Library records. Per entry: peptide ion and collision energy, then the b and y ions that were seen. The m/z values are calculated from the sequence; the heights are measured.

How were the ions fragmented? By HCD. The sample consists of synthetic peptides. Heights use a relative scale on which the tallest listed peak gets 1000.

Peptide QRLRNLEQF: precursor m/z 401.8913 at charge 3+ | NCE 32
455.764 -- 1000 b7++
391.243 -- 555 b6++
166.086 -- 427 y1+
334.701 -- 421 b5++
519.794 -- 268 b8++
277.680 -- 83 b4++

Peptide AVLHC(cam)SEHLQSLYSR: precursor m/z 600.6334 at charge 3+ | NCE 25
758.852 -- 1000 y12++
815.394 -- 781 y13++
690.322 -- 684 y11++
588.285 -- 427 b10++
753.389 -- 408 y6+
467.714 -- 385 b8++
625.330 -- 326 y5+
524.256 -- 250 b9++
797.361 -- 133 b7+
502.270 -- 129 y8++
171.113 -- 127 b2+
425.214 -- 82 y3+

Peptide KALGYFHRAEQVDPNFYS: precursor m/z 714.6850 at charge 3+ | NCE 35
758.389 -- 1000 b13++
863.937 -- 504 b15++
269.113 -- 244 y2+
651.341 -- 203 b11++
700.875 -- 161 b12++
806.915 -- 100 b14++
937.471 -- 93 b16++
587.312 -- 92 b10++
1173.616 -- 61 b10+
313.223 -- 59 b3+
533.308 -- 55 b5+
200.139 -- 52 b2+
106.050 -- 49 y1+
817.436 -- 39 b7+
1515.770 -- 38 b13+
680.377 -- 34 b6+
370.245 -- 26 b4+
973.537 -- 18 b8+
487.272 -- 16 b8++

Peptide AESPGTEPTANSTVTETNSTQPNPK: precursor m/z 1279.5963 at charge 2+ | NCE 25
1136.040 -- 1000 y22++
672.284 -- 338 b7+
1179.556 -- 320 y23++
1886.909 -- 249 y18+
455.261 -- 194 y4+
1216.580 -- 172 y11+
943.958 -- 118 y18++
1342.612 -- 104 b14+
986.490 -- 86 y9+
1503.729 -- 76 y14+
1617.771 -- 43 y15+
1416.697 -- 41 y13+
1008.479 -- 38 y19++
1115.533 -- 38 y10+
1055.464 -- 37 b11+
244.166 -- 36 y2+
1688.809 -- 36 y16+
771.400 -- 32 y7+
385.172 -- 31 b4+
1243.544 -- 31 b13+
885.442 -- 30 y8+
941.421 -- 29 b10+
1315.649 -- 24 y12+

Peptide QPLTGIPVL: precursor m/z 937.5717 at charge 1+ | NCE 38
328.223 -- 1000 y3+
339.203 -- 733 b3+
497.272 -- 486 b5+
226.119 -- 390 b2+
231.170 -- 365 y2+
610.356 -- 179 b6+
441.307 -- 115 y4+
440.250 -- 94 b4+
806.477 -- 86 b8+

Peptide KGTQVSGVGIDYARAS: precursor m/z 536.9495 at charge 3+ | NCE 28
682.315 -- 1000 y6+
814.442 -- 621 b9+
567.289 -- 386 y5+
658.352 -- 284 b7+
404.225 -- 279 y4+
757.420 -- 259 b8+
852.421 -- 194 y8+
407.725 -- 87 b9++
795.400 -- 60 y7+
1042.553 -- 57 b11+
927.526 -- 54 b10+
514.298 -- 52 b5+
333.188 -- 52 y3+
284.148 -- 48 y5++
341.661 -- 46 y6++
398.203 -- 44 y7++
601.330 -- 38 b6+
379.214 -- 35 b8++
415.230 -- 25 b4+
716.881 -- 23 b14++
752.399 -- 21 b15++
106.050 -- 20 y1+
426.714 -- 16 y8++
521.780 -- 15 b11++
464.267 -- 12 b10++
329.680 -- 10 b7++
177.087 -- 10 y2+
1008.511 -- 6 y10+
186.124 -- 6 b2+
1095.543 -- 4 y11+
257.653 -- 4 b5++
287.171 -- 3 b3+

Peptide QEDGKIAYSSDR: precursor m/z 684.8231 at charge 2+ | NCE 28
698.310 -- 1000 y6+
811.394 -- 739 y7+
627.273 -- 372 y5+
1111.538 -- 312 y10+
464.210 -- 304 y4+
175.119 -- 279 y1+
556.273 -- 226 y10++
996.511 -- 220 y9+
498.759 -- 192 y9++
620.794 -- 138 y11++
258.108 -- 122 b2+
558.252 -- 100 b5+
373.135 -- 87 b3+
742.373 -- 70 b7+
671.336 -- 65 b6+
939.489 -- 64 y8+
377.178 -- 59 y3+
470.248 -- 40 y8++
1194.527 -- 37 b11+

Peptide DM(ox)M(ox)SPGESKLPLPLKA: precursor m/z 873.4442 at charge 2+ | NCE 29
428.287 -- 1000 y4+
1249.751 -- 569 y12+
218.150 -- 535 y2+
638.424 -- 497 y6+
263.070 -- 407 b2+
410.105 -- 315 b3+
497.137 -- 280 b4+
625.379 -- 191 y12++
1318.602 -- 175 b12+
742.413 -- 173 y14++
1108.465 -- 172 b10+
815.931 -- 166 y15++
966.635 -- 146 y9+
1336.783 -- 122 y13+
751.508 -- 121 y7+
668.895 -- 94 y13++
780.254 -- 69 b7+
1152.699 -- 67 y11+
879.603 -- 59 y8+
331.234 -- 55 y3+
708.331 -- 50 b13++
541.371 -- 47 y5+
603.263 -- 41 b11++
828.920 -- 39 b15++
764.873 -- 33 b14++
1095.677 -- 31 y10+
554.736 -- 26 b10++
867.286 -- 23 b8+
995.381 -- 22 b9+
1205.518 -- 19 b11+
651.211 -- 14 b6+

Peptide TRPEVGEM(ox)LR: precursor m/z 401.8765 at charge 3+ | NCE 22
484.251 -- 1000 b4+
621.302 -- 707 y5+
435.238 -- 277 y3+
583.320 -- 224 b5+
564.281 -- 184 y4+
311.155 -- 180 y5++
258.156 -- 114 b2+
640.341 -- 111 b6+
288.203 -- 99 y2+
320.674 -- 90 b6++
242.629 -- 82 b4++
473.737 -- 73 y8++
292.164 -- 69 b5++
175.119 -- 57 y1+
360.689 -- 43 y6++
720.371 -- 39 y6+
282.644 -- 29 y4++
769.384 -- 28 b7+
385.196 -- 25 b7++
355.209 -- 23 b3+
551.787 -- 16 y9++
218.123 -- 15 y3++
458.713 -- 12 b8++
849.413 -- 6 y7+
916.419 -- 3 b8+

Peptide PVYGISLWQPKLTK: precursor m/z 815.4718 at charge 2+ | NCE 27
1100.646 -- 1000 y9+
197.128 -- 996 b2+
586.392 -- 909 y5+
1270.752 -- 800 y11+
717.411 -- 775 y12++
417.213 -- 727 b4+
900.530 -- 706 y7+
1433.815 -- 704 y12+
530.297 -- 518 b5+
360.192 -- 450 b3+
617.329 -- 394 b6+
147.113 -- 387 y1+
1044.551 -- 371 b9+
1013.614 -- 367 y8+
248.160 -- 282 y2+
1141.604 -- 238 b10+
1213.730 -- 229 y10+
714.451 -- 183 y6+

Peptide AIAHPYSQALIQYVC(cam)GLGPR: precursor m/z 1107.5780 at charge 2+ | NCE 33
393.224 -- 1000 b4+
1821.932 -- 558 y16+
1049.520 -- 424 y9+
1162.604 -- 335 y10+
1346.725 -- 331 y12+
1275.688 -- 305 y11+
921.461 -- 284 y8+
911.469 -- 229 y16++
1561.816 -- 223 y14+
979.999 -- 188 y17++
1474.783 -- 174 y13+
1052.552 -- 161 b10+
659.329 -- 156 y6+
1724.879 -- 149 y15+
329.193 -- 139 y3+
758.398 -- 133 y7+
868.431 -- 129 b8+
939.468 -- 109 b9+
1015.517 -- 105 y18++
185.128 -- 100 b2+
653.341 -- 97 b6+
1165.636 -- 95 b11+
499.299 -- 56 y5+
256.166 -- 49 b3+
490.277 -- 32 b5+
175.119 -- 30 y1+